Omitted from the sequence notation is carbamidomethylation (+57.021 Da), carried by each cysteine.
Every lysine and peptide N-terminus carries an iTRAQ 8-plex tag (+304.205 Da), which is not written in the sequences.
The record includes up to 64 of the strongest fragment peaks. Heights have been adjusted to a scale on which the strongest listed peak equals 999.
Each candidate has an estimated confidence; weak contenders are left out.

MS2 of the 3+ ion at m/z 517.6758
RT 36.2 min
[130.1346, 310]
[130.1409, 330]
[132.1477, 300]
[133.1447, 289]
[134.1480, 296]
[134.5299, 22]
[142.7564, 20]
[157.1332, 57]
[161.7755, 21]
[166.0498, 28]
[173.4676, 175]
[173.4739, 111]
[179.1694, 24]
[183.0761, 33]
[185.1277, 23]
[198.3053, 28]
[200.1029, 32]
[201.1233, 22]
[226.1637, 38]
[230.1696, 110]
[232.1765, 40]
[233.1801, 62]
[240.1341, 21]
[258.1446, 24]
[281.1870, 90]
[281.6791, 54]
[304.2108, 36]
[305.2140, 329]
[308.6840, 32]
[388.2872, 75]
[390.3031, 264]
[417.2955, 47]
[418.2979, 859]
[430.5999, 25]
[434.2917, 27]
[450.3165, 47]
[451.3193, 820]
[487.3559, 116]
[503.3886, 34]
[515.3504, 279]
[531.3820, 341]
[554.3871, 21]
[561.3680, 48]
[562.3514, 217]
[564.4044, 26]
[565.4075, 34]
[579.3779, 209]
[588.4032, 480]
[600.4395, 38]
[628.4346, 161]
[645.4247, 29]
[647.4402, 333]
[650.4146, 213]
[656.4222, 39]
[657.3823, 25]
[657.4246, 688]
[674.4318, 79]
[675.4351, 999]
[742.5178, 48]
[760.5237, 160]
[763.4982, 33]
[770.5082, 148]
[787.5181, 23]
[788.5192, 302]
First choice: LIGSILAQK
Confidence: 0.99
Calculated monoisotopic mass: 1550.0017 Da
Mass error: +2.5 ppm
Explained intensity: 66%
Cleavages seen: 8 of 8
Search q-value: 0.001
Precursor neutral mass: 1550.006 Da
Stretches of unproven order: none
What each peak is: internal LA-CO at 157.1332; internal LA at 185.1277; internal AQ at 200.1029; internal SI at 201.1233; y1^2+ at 226.1637; internal IGS-H2O at 240.1341; internal IGS at 258.1446; y2-NH3^2+ at 281.6791; whole tag at 305.2140; a1 at 390.3031; b1 at 418.2979; y1-NH3 at 434.2917; y1 at 451.3193; a2 at 503.3886; b2 at 531.3820; y2-H2O at 561.3680; y2-NH3 at 562.3514; y2 at 579.3779; b3 at 588.4032; a4 at 647.4402; y3 at 650.4146; b4-H2O at 657.4246; b4 at 675.4351; a5 at 760.5237; y4 at 763.4982; b5-H2O at 770.5082; b5 at 788.5192

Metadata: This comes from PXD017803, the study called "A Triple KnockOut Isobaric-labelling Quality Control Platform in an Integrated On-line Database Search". Taxonomy: Saccharomyces cerevisiae. Yeast digests labelled with TMTpro following the SL-TMT protocol; analysed on Orbitrap Fusion/Fusion Lumos by real-time search SPS-MS3 or high-resolution MS2. Digestion protease: trypsin. Fragmentation type: HCD.